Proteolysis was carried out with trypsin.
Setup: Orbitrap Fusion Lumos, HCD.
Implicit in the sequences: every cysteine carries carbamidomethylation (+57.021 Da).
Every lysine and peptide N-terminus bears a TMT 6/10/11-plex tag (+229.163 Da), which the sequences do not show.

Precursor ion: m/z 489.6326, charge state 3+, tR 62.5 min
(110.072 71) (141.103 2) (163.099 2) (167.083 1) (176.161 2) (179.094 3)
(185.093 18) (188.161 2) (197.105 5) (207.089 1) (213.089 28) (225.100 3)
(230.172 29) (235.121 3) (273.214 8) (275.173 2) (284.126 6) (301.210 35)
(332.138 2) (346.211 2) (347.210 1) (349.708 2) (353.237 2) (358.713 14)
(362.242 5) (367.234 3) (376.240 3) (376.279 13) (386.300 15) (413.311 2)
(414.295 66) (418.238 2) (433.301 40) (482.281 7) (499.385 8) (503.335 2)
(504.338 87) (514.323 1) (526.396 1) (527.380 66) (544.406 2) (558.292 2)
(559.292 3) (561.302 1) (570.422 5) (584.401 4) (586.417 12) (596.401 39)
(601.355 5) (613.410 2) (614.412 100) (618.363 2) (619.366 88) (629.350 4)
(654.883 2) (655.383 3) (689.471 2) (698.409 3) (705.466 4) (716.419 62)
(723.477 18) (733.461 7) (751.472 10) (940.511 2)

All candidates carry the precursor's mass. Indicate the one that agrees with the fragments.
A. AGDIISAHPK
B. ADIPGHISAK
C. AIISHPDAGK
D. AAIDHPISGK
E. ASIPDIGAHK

Which one? C, AIISHPDAGK. Match counts for b and y ions: 2 for A, 2 for B, 14 for C, 3 for D and 2 for E.

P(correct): 0.99
Fragment ions: 110.072 -> imm(H), 185.093 -> int(PD-CO), 197.105 -> int(SH-CO), 207.089 -> int(SH-H2O), 213.089 -> int(PD), 225.100 -> int(SH), 230.172 -> tag ion, 235.121 -> int(HP), 273.214 -> a1, 284.126 -> int(PDA), 301.210 -> b1, 349.708 -> y5-H2O++, 358.713 -> y5++, 367.234 -> b5-H2O++, 376.240 -> b5++, 376.279 -> y1, 386.300 -> a2, 414.295 -> b2, 418.238 -> y6-H2O++, 433.301 -> y2, 482.281 -> b7++, 499.385 -> a3, 504.338 -> y3, 527.380 -> b3, 586.417 -> a4, 596.401 -> b4-H2O, 601.355 -> y4-H2O, 614.412 -> b4, 619.366 -> y4, 698.409 -> y5-H2O, 716.419 -> y5, 723.477 -> a5, 733.461 -> b5-H2O, 751.472 -> b5, 940.511 -> y7